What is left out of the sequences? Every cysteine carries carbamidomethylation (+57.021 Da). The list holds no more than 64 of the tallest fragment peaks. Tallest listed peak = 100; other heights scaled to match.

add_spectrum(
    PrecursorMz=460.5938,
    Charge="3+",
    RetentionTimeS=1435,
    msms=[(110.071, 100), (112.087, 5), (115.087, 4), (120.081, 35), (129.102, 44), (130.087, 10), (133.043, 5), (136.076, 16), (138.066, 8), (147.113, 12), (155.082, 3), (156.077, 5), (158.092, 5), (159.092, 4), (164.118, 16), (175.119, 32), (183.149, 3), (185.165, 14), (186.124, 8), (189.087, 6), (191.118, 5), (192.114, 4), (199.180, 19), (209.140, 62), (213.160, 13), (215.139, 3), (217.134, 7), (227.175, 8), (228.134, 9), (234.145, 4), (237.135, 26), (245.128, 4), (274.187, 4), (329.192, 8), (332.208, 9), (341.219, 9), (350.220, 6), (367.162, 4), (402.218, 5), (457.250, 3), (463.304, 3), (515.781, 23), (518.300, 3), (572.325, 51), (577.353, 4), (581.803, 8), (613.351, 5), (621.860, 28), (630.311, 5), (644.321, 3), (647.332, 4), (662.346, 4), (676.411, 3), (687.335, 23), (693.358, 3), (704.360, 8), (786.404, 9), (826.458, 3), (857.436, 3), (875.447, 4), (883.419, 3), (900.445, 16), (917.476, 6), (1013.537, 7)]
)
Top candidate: HVIINVGGCRVR, 0.99
Precursor error: -1.4 ppm
Explained intensity: 68%
Backbone bonds with an ion: 9 of 11
Observed mass: 1378.760 Da
Residues whose order the peaks leave open: G8-R10
Peak assignments: 110.071 (imm H); 112.087 (imm R-NH3); 133.043 (imm C(cam)); 158.092 (y1-NH3); 175.119 (y1); 185.165 (internal-VI-CO); 199.180 (internal-II-CO); 209.140 (a2); 213.160 (internal-VI); 227.175 (internal-II); 228.134 (internal-IN); 237.135 (b2); 274.187 (y2); 332.208 (b3-H2O); 341.219 (internal-IIN); 350.220 (b3); 402.218 (y7++); 463.304 (b4); 515.781 (y9++); 572.325 (y10++); 577.353 (b5); 613.351 (y11-NH3++); 621.860 (y11++); 630.311 (y5-NH3); 647.332 (y5); 676.411 (b6); 687.335 (y6-NH3); 704.360 (y6); 786.404 (y7-NH3); 900.445 (y8-NH3); 917.476 (y8); 1013.537 (y9-NH3)

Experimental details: Recorded for this sample: run type: standard. Tandem mass spectra were obtained by HCD. These are synthetic peptides, not a digest.